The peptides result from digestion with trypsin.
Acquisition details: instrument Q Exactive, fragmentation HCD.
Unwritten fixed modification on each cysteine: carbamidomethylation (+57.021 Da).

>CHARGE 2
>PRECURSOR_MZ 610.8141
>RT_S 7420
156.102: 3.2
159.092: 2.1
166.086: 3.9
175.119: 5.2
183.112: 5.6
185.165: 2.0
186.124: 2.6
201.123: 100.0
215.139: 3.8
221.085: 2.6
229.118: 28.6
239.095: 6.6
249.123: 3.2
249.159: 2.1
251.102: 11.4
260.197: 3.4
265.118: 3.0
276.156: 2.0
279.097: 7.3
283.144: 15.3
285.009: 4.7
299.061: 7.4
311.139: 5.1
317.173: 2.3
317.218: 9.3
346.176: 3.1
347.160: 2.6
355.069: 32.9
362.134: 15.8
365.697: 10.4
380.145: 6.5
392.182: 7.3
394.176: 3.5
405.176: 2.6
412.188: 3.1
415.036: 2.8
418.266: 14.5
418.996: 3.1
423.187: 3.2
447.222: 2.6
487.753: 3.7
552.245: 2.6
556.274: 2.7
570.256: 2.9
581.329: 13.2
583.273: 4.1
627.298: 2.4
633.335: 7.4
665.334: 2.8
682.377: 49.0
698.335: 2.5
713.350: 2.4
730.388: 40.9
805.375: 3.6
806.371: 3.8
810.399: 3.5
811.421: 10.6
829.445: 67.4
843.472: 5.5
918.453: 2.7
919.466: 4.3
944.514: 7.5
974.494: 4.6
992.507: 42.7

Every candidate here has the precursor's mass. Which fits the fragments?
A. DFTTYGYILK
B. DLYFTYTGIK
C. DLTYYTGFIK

B = DLYFTYTGIK.

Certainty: 0.99
Fragment annotation:
260.20: y2
317.22: y3
418.27: y4
581.33: y5
682.38: y6
829.45: y7
992.51: y8
229.12: b2
392.18: b3
974.49: y8-H2O
487.75: y8-H2O++
201.12: a2
249.12: internal FT
265.12: internal TY
283.14: internal YF-CO
311.14: internal YF
394.18: internal YFT-H2O
412.19: internal YFT
423.19: internal TYTG
Likely co-fragmented peptide: DYTLPPFVDR [z=2] - y1 175.12, b2 279.10, b3 380.15, y5 633.34, y6 730.39, y7 843.47, y8 944.51